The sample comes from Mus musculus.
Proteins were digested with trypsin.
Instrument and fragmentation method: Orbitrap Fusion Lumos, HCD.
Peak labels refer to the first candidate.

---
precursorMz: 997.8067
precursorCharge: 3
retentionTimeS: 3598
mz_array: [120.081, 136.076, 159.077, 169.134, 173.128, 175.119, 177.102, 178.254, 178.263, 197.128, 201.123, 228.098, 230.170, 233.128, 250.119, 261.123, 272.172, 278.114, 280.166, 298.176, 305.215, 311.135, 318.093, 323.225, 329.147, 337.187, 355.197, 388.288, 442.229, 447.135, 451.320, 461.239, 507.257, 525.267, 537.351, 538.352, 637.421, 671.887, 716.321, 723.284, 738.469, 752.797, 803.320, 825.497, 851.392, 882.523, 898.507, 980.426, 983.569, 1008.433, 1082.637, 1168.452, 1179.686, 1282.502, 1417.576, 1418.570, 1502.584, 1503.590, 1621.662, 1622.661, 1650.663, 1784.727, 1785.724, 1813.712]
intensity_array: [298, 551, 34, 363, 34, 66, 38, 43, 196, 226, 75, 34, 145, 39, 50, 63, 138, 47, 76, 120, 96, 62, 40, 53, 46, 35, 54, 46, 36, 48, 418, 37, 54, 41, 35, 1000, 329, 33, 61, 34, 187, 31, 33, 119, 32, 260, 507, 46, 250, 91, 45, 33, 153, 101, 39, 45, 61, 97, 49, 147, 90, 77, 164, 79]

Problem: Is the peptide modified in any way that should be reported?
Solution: Yes; carbamidomethylation on C9 and a TMTpro tag on K23.

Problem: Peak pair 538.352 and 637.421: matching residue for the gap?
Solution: Gap: 99.069 | Match: valine (V) | Residue mass: 99.068

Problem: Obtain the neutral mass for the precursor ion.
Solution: 2990.398 Da, i.e. (m/z − 1.00728) × 3.

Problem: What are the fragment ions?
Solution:
| m/z | ion |
|---|---|
| 538.352 | y2 |
| 136.076 | immonium Y |
| 451.320 | y1 |
| 169.134 | internal-PV-CO |
| 637.421 | y3 |
| 120.081 | immonium F |
| 882.523 | y6 |
| 983.569 | y7 |
| 197.128 | internal-PV |
| 738.469 | y4 |
| 1179.686 | y9 |
| 298.176 | internal-PVT |
| 825.497 | y5 |
| 1282.502 | b10 |
| 1503.590 | b12 13C |
| 305.215 | intact tag |
| 1008.433 | b8 |
| 280.166 | internal-PVT-H2O |
| 201.123 | internal-VT |
| 261.123 | internal-YP |
| 1502.584 | b12 |
| 716.321 | b6 |
| 507.257 | internal-FYPV |
| 355.197 | internal-PVTG |
| 250.119 | internal-NY-CO |
| 447.135 | b4 |
| 278.114 | internal-NY |
| 980.426 | a8 |
| 1082.637 | y8 |
| 318.093 | b3 |
| 233.128 | internal-YP-CO |
| 461.239 | internal-YPVT |
| 442.229 | internal-PVTGS |
| 173.128 | internal-VT-CO |
| 159.077 | internal-TG |
| 723.284 | b11(2+) |
| 1168.452 | b9 |
| 671.887 | y10(2+) |

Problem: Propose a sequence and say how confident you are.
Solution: SDDEIRYEC[+57.0215]NYGFYPVTGSTVSK[+304.2071], near certain

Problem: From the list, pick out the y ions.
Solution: y1, y2, y3, y4, y5, y6, y7, y8, y9 and y10.

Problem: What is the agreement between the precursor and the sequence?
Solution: Computed m/z 997.8049, giving +1.8 ppm error.

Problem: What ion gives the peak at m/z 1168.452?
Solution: The signal at m/z 1168.452 is annotated b9: the first 9 residues (SDDEIRYEC), charge 1+.